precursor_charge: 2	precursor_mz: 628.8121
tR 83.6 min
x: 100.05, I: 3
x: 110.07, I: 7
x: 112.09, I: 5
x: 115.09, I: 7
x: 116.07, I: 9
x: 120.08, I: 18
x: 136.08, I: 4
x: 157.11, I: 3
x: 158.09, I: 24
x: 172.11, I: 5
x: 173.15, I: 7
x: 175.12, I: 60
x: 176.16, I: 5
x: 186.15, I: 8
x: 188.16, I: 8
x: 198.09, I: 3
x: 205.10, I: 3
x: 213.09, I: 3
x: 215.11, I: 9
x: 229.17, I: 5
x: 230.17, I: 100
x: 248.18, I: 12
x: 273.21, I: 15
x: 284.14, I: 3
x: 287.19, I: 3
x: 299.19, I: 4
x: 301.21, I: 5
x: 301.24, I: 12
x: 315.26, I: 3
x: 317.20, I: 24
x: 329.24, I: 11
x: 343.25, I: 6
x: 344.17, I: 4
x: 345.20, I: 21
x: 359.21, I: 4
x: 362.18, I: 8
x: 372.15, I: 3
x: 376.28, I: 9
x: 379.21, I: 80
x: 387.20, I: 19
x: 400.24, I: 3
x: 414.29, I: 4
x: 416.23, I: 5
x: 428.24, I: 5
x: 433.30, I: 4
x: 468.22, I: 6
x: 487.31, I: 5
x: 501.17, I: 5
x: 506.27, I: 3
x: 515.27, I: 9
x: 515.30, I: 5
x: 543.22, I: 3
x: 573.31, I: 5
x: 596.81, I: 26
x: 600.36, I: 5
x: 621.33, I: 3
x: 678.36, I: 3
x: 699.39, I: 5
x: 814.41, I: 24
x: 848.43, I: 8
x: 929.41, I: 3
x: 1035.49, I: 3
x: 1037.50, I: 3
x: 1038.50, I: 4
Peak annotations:
| m/z | ion |
|---|---|
| 175.12 | y1 +R |
| 379.21 | y3 +FG |
| 678.36 | y6 +LAD |
| 345.20 | b1 +[TMT6plex]-D |
| 157.11 | y1-H2O |
| 158.09 | y1-NH3 |
| 215.11 | y2-NH3 |
| 362.18 | y3-NH3 |
| 848.43 | y8-CH4SO |
| 428.24 | b2-CH4SO |
| 515.27 | b3-CH4SO |
| 699.39 | b5-CH4SO |
| 814.41 | b6-CH4SO |
| 317.20 | a1 |
| 596.81 | p-CH4SO^2+ |
| 112.09 | immonium R-NH3 |
| 120.08 | immonium F |
| 230.17 | tag ion |
Interpretation: [TMT6plex]-DM[Oxidation]SLADFGR
Assignment confidence: 0.95
Modifications: a TMT 6/10/11-plex tag on the N-terminus and oxidation on M2
Molecular formula: C50[13C]4H86N13[15N]O18S
Calculated monoisotopic mass: 1255.6070 Da
Bonds covered: 4 of 8
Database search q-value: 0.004
Residues the ladder does not order: M2-S3, L4-D6, F7-G8

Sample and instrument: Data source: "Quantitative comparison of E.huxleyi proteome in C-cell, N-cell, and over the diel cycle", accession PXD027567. Species sampled: Emiliania huxleyi. The protein sample was treated with trypsin for digestion. The spectra come from Q Exactive HF, and fragmentation was by HCD.